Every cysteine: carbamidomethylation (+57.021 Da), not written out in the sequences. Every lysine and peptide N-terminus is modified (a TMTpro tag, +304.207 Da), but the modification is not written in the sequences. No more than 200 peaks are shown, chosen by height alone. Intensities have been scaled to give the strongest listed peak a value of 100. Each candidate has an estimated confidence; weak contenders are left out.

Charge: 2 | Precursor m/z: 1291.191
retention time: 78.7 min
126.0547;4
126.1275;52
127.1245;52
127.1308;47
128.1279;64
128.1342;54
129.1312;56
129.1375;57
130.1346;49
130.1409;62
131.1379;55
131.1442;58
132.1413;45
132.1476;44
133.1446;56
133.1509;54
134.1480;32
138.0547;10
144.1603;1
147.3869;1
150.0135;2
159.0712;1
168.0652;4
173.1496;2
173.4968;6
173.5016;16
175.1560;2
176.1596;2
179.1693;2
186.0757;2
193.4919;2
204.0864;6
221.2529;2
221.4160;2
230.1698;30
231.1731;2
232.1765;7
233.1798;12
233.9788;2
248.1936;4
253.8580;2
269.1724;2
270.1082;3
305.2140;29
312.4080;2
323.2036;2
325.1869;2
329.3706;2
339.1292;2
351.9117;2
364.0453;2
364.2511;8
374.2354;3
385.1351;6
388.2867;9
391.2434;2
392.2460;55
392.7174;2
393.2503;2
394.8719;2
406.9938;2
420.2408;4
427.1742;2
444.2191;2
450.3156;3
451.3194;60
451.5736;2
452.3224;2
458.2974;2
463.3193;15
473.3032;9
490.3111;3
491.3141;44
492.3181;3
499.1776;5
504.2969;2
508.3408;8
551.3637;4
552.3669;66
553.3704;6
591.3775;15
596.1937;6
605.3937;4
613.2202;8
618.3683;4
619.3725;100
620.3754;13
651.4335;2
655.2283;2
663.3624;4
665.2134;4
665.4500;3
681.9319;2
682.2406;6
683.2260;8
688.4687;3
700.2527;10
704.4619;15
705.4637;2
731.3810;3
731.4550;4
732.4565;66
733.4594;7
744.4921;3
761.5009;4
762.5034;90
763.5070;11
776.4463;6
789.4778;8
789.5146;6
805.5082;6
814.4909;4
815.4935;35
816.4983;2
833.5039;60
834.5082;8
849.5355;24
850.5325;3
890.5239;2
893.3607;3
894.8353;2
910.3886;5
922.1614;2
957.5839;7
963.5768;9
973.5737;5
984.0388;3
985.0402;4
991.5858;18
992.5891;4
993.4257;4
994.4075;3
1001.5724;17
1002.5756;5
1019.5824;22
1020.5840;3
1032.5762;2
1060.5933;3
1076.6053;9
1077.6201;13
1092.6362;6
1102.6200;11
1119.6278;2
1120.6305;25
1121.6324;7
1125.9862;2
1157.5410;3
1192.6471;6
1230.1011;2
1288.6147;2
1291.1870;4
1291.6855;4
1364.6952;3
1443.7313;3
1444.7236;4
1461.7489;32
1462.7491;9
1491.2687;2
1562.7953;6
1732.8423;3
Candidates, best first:
* SVQLTWTPGDDNNSPITK, 99%
Share of listed intensity explained: 84% | Bonds covered: 16 of 17 | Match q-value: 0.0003
Peak identities: reporter (126.1275), reporter (127.1245), reporter (127.1308), reporter (128.1279), reporter (128.1342), reporter (129.1312), reporter (129.1375), reporter (130.1346), reporter (130.1409), reporter (131.1379), reporter (131.1442), reporter (132.1413), reporter (132.1476), reporter (133.1446), reporter (133.1509), reporter (134.1480), int PGD (270.1082), whole tag (305.2140), a1 (364.2511), int PGDD (385.1351), b1 (392.2460), b1 isotope (393.2503), y1 (451.3194), y1 isotope (452.3224), a2 (463.3193), b2-H2O (473.3032), b2 (491.3141), b2 isotope (492.3181), int PGDDN (499.1776), y2 (552.3669), y2 isotope (553.3704), a3 (591.3775), int PGDDNN (613.2202), b3 (619.3725), b3 isotope (620.3754), y3 (665.4500), a4 (704.4619), a4 isotope (705.4637), y11^2+ (731.3810), b4 (732.4565), b4 isotope (733.4594), y4-H2O (744.4921), y4 (762.5034), y4 isotope (763.5070), a5 (805.5082), b5-H2O (815.4935), b5-H2O isotope (816.4983), b5 (833.5039), b5 isotope (834.5082), y5 (849.5355), y5 isotope (850.5325), y6 (963.5768), a6 (991.5858), a6 isotope (992.5891), b6-H2O (1001.5724), b6-H2O isotope (1002.5756), b6 (1019.5824), b6 isotope (1020.5840), y7-NH3 (1060.5933), y7 (1077.6201), a7 (1092.6362), b7-H2O (1102.6200), b7 (1120.6305), b7 isotope (1121.6324), y8 (1192.6471), precursor^2+ (1291.1870), precursor^2+ isotope (1291.6855), y10 (1364.6952), y11-H2O (1443.7313), y11-NH3 (1444.7236), y11 (1461.7489), y11 isotope (1462.7491), y12 (1562.7953), b13 (1732.8423)

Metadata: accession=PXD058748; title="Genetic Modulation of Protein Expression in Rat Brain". The biological material was derived from Rattus norvegicus. Enzyme: trypsin. Tandem mass spectra were obtained on Orbitrap Fusion by means of HCD fragmentation.